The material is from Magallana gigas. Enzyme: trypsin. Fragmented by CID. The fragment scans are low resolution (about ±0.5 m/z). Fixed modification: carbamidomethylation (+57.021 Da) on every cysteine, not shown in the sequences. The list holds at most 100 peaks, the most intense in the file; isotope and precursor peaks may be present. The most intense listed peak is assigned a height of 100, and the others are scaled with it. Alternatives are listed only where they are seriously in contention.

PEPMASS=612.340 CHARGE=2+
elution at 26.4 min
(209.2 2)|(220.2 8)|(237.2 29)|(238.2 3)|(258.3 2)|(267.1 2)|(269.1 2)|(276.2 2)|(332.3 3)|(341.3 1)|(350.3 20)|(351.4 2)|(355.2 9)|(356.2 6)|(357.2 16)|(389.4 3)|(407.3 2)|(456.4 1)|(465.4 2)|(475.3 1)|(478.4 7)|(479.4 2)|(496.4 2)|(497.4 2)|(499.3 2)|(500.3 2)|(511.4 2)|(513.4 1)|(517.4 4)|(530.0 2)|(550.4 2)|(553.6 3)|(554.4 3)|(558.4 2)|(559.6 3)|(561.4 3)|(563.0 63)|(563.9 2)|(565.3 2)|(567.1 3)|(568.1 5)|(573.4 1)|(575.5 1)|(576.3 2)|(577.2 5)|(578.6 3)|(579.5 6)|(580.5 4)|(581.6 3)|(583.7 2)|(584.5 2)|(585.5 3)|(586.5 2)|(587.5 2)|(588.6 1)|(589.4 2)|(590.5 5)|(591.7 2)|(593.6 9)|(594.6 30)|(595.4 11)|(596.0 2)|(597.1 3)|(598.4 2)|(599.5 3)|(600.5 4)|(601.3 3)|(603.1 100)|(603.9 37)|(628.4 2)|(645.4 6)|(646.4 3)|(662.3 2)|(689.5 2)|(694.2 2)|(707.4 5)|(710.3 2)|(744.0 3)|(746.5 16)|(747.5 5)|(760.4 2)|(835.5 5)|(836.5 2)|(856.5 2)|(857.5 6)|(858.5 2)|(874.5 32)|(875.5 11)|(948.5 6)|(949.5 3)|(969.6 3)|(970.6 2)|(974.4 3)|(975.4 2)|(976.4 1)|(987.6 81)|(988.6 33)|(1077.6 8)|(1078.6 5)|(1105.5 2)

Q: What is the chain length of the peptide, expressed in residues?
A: It contains 10 residues.

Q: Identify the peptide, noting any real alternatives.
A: VHLQTQQLEK
Probability correct: 99%

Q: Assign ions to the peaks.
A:
y2 +EK 276.2
y3 +L 389.4
y4 +Q 517.4
y5 +Q 645.4
y6 +T 746.5
y7 +Q 874.5
y8 +L 987.6
y9^2 +H 563.0
b2 +VH 237.2
b3 +L 350.3
b4 +Q 478.4
b5 +T 579.5
b6 +Q 707.4
b7 +Q 835.5
b8 +L 948.5
b9 +E 1077.6
y4-H2O 499.3
y7-H2O 856.5
y7-NH3 857.5
y8-H2O 969.6
b3-H2O 332.3
b5-H2O 561.4
b6-H2O 689.5
a2 209.2
p-H2O^2 603.1
b3 13C 351.4
b4 13C 479.4
y5 13C 646.4
y6 13C 747.5
b7 13C 836.5
y7-NH3 13C 858.5
y7 13C 875.5
b8 13C 949.5
y8 13C 988.6
b9 13C 1078.6

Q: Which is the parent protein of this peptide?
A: Mitochondrial dicarboxylate carrier (CGI_10008284, K1R222), residues 33 to 42; number of other genes with the same peptide: 2.

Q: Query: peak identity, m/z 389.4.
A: At m/z 389.4 the ion is y3, which denotes the last 3 residues (LEK), charge 1+.

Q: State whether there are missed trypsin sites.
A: There are none.